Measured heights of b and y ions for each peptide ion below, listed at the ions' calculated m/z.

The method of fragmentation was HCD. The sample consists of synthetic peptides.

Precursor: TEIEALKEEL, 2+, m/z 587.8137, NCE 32
m/z=132.1019 | height=17 | ann=y1
m/z=231.0975 | height=100 | ann=b2
m/z=316.1867 | height=7 | ann=y5(2+)
m/z=344.1816 | height=11 | ann=b3
m/z=472.7686 | height=4 | ann=y8(2+)
m/z=473.2242 | height=3 | ann=b4
m/z=518.2820 | height=32 | ann=y4
m/z=544.2613 | height=6 | ann=b5
m/z=631.3661 | height=15 | ann=y5
m/z=657.3454 | height=3 | ann=b6
m/z=702.4033 | height=30 | ann=y6
m/z=785.4404 | height=5 | ann=b7
m/z=831.4458 | height=26 | ann=y7
m/z=914.4829 | height=6 | ann=b8
m/z=944.5299 | height=21 | ann=y8
m/z=1043.5255 | height=6 | ann=b9

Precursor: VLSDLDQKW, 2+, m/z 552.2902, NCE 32
m/z=205.0972 | height=14 | ann=y1
m/z=213.1598 | height=42 | ann=b2
m/z=300.1918 | height=4 | ann=b3
m/z=333.1921 | height=37 | ann=y2
m/z=415.2187 | height=6 | ann=b4
m/z=461.2507 | height=17 | ann=y3
m/z=576.2776 | height=16 | ann=y4
m/z=689.3617 | height=16 | ann=y5
m/z=804.3887 | height=13 | ann=y6
m/z=891.4207 | height=100 | ann=y7
m/z=899.4833 | height=3 | ann=b8
m/z=1004.5048 | height=20 | ann=y8

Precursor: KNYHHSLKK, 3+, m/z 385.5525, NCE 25
m/z=136.0744 | height=1 | ann=immonium Y
m/z=147.1128 | height=26 | ann=y1
m/z=238.1656 | height=2 | ann=y4(2+)
m/z=272.1373 | height=2 | ann=b4(2+)
m/z=275.2078 | height=8 | ann=y2
m/z=306.6950 | height=47 | ann=y5(2+)
m/z=340.6668 | height=10 | ann=b5(2+)
m/z=375.2245 | height=15 | ann=y6(2+)
m/z=384.1828 | height=9 | ann=b6(2+)
m/z=388.2918 | height=3 | ann=y3
m/z=440.7249 | height=11 | ann=b7(2+)
m/z=456.7561 | height=14 | ann=y7(2+)
m/z=475.3239 | height=38 | ann=y4
m/z=504.7723 | height=40 | ann=b8(2+)
m/z=513.7776 | height=100 | ann=y8(2+)
m/z=543.2674 | height=36 | ann=b4
m/z=612.3828 | height=17 | ann=y5
m/z=749.4417 | height=2 | ann=y6
m/z=880.4424 | height=14 | ann=b7

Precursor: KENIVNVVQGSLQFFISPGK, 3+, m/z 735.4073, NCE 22
m/z=204.1343 | height=3 | ann=y2
m/z=301.1870 | height=76 | ann=y3
m/z=349.6952 | height=3 | ann=b6(2+)
m/z=388.2191 | height=100 | ann=y4
m/z=399.2294 | height=38 | ann=b7(2+)
m/z=448.7636 | height=28 | ann=b8(2+)
m/z=462.2529 | height=7 | ann=y8(2+)
m/z=485.2718 | height=10 | ann=b4
m/z=501.3031 | height=17 | ann=y5
m/z=512.7929 | height=14 | ann=b9(2+)
m/z=518.7949 | height=3 | ann=y9(2+)
m/z=541.3036 | height=14 | ann=b10(2+)
m/z=562.3110 | height=3 | ann=y10(2+)
m/z=584.3402 | height=17 | ann=b5
m/z=584.8196 | height=10 | ann=b11(2+)
m/z=590.8217 | height=3 | ann=y11(2+)
m/z=641.3617 | height=7 | ann=b12(2+)
m/z=648.3715 | height=31 | ann=y6
m/z=654.8510 | height=28 | ann=y12(2+)
m/z=698.3832 | height=31 | ann=b6
m/z=704.3852 | height=14 | ann=y13(2+)
m/z=705.3910 | height=21 | ann=b13(2+)
m/z=778.9252 | height=24 | ann=b14(2+)
m/z=795.4399 | height=48 | ann=y7
m/z=797.4516 | height=69 | ann=b7
m/z=852.4594 | height=28 | ann=b15(2+)
m/z=860.4750 | height=7 | ann=y16(2+)
m/z=896.5200 | height=41 | ann=b8
m/z=909.0015 | height=34 | ann=b16(2+)
m/z=923.4985 | height=52 | ann=y8
m/z=952.5175 | height=31 | ann=b17(2+)
m/z=1024.5786 | height=14 | ann=b9
m/z=1036.5826 | height=10 | ann=y9
m/z=1081.6000 | height=7 | ann=b10
m/z=1123.6146 | height=10 | ann=y10
m/z=1168.6321 | height=7 | ann=b11
m/z=1180.6361 | height=38 | ann=y11
m/z=1281.7162 | height=7 | ann=b12
m/z=1308.6947 | height=31 | ann=y12

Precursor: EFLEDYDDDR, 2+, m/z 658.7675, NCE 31
m/z=175.1190 | height=31 | ann=y1
m/z=277.1183 | height=52 | ann=b2
m/z=290.1459 | height=47 | ann=y2
m/z=342.1352 | height=2 | ann=y5(2+)
m/z=390.2024 | height=7 | ann=b3
m/z=405.1729 | height=22 | ann=y3
m/z=520.1998 | height=27 | ann=y4
m/z=683.2631 | height=63 | ann=y5
m/z=798.2900 | height=100 | ann=y6
m/z=927.3326 | height=95 | ann=y7
m/z=1040.4167 | height=61 | ann=y8
m/z=1187.4851 | height=2 | ann=y9

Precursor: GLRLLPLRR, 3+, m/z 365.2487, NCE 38
m/z=164.1106 | height=9 | ann=b3(2+)
m/z=166.1137 | height=1 | ann=y2(2+)
m/z=171.1128 | height=11 | ann=b2
m/z=175.1190 | height=100 | ann=y1
m/z=222.6557 | height=2 | ann=y3(2+)
m/z=271.1821 | height=40 | ann=y4(2+)
m/z=325.7210 | height=2 | ann=b6(2+)
m/z=327.2139 | height=98 | ann=b3
m/z=327.7241 | height=20 | ann=y5(2+)
m/z=331.2201 | height=4 | ann=y2
m/z=384.2661 | height=33 | ann=y6(2+)
m/z=440.2980 | height=38 | ann=b4
m/z=444.3041 | height=4 | ann=y3
m/z=460.3136 | height=2 | ann=b8(2+)
m/z=541.3569 | height=19 | ann=y4
m/z=553.3820 | height=24 | ann=b5
m/z=654.4410 | height=3 | ann=y5
m/z=763.5189 | height=2 | ann=b7
m/z=767.5250 | height=2 | ann=y6

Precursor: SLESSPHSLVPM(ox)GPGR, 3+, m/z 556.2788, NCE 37
m/z=175.1190 | height=11 | ann=y1
m/z=201.1234 | height=58 | ann=b2
m/z=315.6550 | height=33 | ann=y6(2+)
m/z=329.1932 | height=9 | ann=y3
m/z=330.1660 | height=4 | ann=b3
m/z=386.2146 | height=33 | ann=y4
m/z=465.2473 | height=2 | ann=y9(2+)
m/z=533.2501 | height=17 | ann=y5
m/z=533.7767 | height=20 | ann=y10(2+)
m/z=582.3032 | height=19 | ann=y11(2+)
m/z=630.3028 | height=100 | ann=y6
m/z=669.3351 | height=5 | ann=y13(2+)
m/z=669.8215 | height=2 | ann=b13(2+)
m/z=729.3712 | height=21 | ann=y7
m/z=733.8564 | height=14 | ann=y14(2+)
m/z=738.3417 | height=14 | ann=b7
m/z=825.3737 | height=6 | ann=b8
m/z=842.4553 | height=20 | ann=y8
m/z=929.4873 | height=42 | ann=y9
m/z=938.4578 | height=6 | ann=b9
m/z=1037.5262 | height=4 | ann=b10
m/z=1066.5463 | height=10 | ann=y10
m/z=1163.5990 | height=4 | ann=y11

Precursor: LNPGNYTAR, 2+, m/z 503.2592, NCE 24
m/z=228.1343 | height=23 | ann=b2
m/z=347.2037 | height=2 | ann=y3
m/z=389.6957 | height=100 | ann=y7(2+)
m/z=446.7172 | height=5 | ann=y8(2+)
m/z=510.2671 | height=2 | ann=y4
m/z=624.3100 | height=2 | ann=y5
m/z=681.3315 | height=4 | ann=y6
m/z=778.3842 | height=58 | ann=y7

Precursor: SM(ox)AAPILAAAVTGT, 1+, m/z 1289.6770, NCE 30
m/z=235.0747 | height=18 | ann=b2
m/z=306.1118 | height=66 | ann=b3
m/z=377.1489 | height=100 | ann=b4
m/z=474.2017 | height=20 | ann=b5
m/z=587.2858 | height=63 | ann=b6
m/z=700.3698 | height=81 | ann=b7
m/z=771.4069 | height=79 | ann=b8
m/z=842.4440 | height=80 | ann=b9
m/z=913.4811 | height=86 | ann=b10
m/z=1012.5496 | height=19 | ann=b11

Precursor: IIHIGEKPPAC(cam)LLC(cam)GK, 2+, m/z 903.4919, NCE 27
m/z=204.1343 | height=5 | ann=y2
m/z=364.1649 | height=18 | ann=y3
m/z=364.2343 | height=63 | ann=b3
m/z=477.2490 | height=8 | ann=y4
m/z=477.3184 | height=24 | ann=b4
m/z=534.3398 | height=10 | ann=b5
m/z=590.3331 | height=6 | ann=y5
m/z=663.3824 | height=26 | ann=b6
m/z=665.3710 | height=6 | ann=b12(2+)
m/z=721.9130 | height=13 | ann=b13(2+)
m/z=790.4078 | height=86 | ann=y14(2+)
m/z=791.4774 | height=32 | ann=b7
m/z=801.9283 | height=12 | ann=b14(2+)
m/z=846.9498 | height=9 | ann=y15(2+)
m/z=918.4536 | height=8 | ann=y8
m/z=1015.5063 | height=100 | ann=y9
m/z=1143.6013 | height=10 | ann=y10
m/z=1216.6506 | height=7 | ann=b11
m/z=1272.6439 | height=9 | ann=y11
m/z=1329.6654 | height=65 | ann=y12
m/z=1442.7494 | height=34 | ann=y13

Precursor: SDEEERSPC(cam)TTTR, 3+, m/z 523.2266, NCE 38
m/z=175.1190 | height=16 | ann=y1
m/z=203.0663 | height=41 | ann=b2
m/z=276.1666 | height=5 | ann=y2
m/z=332.1089 | height=5 | ann=b3
m/z=368.1763 | height=10 | ann=y6(2+)
m/z=377.2143 | height=13 | ann=y3
m/z=478.2620 | height=25 | ann=y4
m/z=489.7429 | height=29 | ann=y8(2+)
m/z=554.2642 | height=70 | ann=y9(2+)
m/z=596.2328 | height=2 | ann=b10(2+)
m/z=618.7855 | height=73 | ann=y10(2+)
m/z=638.2927 | height=15 | ann=y5
m/z=683.3068 | height=100 | ann=y11(2+)
m/z=735.3454 | height=25 | ann=y6
m/z=740.8203 | height=32 | ann=y12(2+)
m/z=746.2952 | height=5 | ann=b6
m/z=822.3774 | height=15 | ann=y7
m/z=833.3271 | height=3 | ann=b7

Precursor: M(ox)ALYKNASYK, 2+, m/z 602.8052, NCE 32
m/z=147.1128 | height=100 | ann=y1
m/z=219.0798 | height=60 | ann=b2
m/z=310.1761 | height=26 | ann=y2
m/z=332.1638 | height=57 | ann=b3
m/z=397.2082 | height=14 | ann=y3
m/z=437.2269 | height=7 | ann=y7(2+)
m/z=468.2453 | height=10 | ann=y4
m/z=493.7689 | height=24 | ann=y8(2+)
m/z=529.2875 | height=14 | ann=y9(2+)
m/z=582.2882 | height=38 | ann=y5
m/z=710.3832 | height=38 | ann=y6
m/z=873.4465 | height=76 | ann=y7
m/z=986.5306 | height=50 | ann=y8

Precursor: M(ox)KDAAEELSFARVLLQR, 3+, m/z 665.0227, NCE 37
m/z=175.1190 | height=29 | ann=y1
m/z=276.1376 | height=13 | ann=b2
m/z=303.1775 | height=3 | ann=y2
m/z=391.1646 | height=10 | ann=b3
m/z=416.2616 | height=5 | ann=y3
m/z=428.2798 | height=2 | ann=y7(2+)
m/z=462.2017 | height=2 | ann=b4
m/z=501.8140 | height=3 | ann=y8(2+)
m/z=529.3456 | height=6 | ann=y4
m/z=545.3300 | height=7 | ann=y9(2+)
m/z=601.8720 | height=22 | ann=y10(2+)
m/z=628.4141 | height=6 | ann=y5
m/z=666.3933 | height=24 | ann=y11(2+)
m/z=730.9146 | height=30 | ann=y12(2+)
m/z=766.4332 | height=42 | ann=y13(2+)
m/z=801.9517 | height=79 | ann=y14(2+)
m/z=859.4652 | height=100 | ann=y15(2+)
m/z=923.5127 | height=10 | ann=y16(2+)